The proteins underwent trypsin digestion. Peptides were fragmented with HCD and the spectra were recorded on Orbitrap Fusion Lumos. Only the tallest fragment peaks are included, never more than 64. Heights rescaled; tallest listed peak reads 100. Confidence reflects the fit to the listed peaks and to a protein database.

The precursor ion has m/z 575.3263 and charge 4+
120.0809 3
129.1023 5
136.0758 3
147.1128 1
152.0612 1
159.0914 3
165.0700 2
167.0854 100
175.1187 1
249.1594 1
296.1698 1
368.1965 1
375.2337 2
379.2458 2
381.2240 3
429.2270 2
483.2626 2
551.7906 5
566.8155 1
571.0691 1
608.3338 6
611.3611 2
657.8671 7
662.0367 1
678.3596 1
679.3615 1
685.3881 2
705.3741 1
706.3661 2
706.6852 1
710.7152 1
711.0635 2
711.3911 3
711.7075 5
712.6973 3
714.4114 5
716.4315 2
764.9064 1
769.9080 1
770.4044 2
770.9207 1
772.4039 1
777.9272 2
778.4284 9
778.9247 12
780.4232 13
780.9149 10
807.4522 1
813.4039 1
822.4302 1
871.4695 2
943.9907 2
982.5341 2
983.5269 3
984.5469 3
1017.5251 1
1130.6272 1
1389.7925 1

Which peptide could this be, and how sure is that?
1. NSLKELWLVIHGRVYDVTR, fairly high, 90%

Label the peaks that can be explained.
136.0758 is immonium Y, 159.0914 is immonium W, 175.1187 is y1, 368.1965 is y9(3+), 375.2337 is y3, 483.2626 is y8(2+), 551.7906 is y9(2+), 571.0691 is prec-17(4+), 608.3338 is y10(2+), 657.8671 is y11(2+), 662.0367 is y16(3+), 685.3881 is b6, 714.4114 is y12(2+), 807.4522 is y13(2+), 871.4695 is b7, 984.5469 is b8

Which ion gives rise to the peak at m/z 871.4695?
m/z 871.4695 is due to b7, that is, the first 7 residues (NSLKELW), charge 1+.

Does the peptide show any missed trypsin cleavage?
Count: 2. Location: after K4 and R13.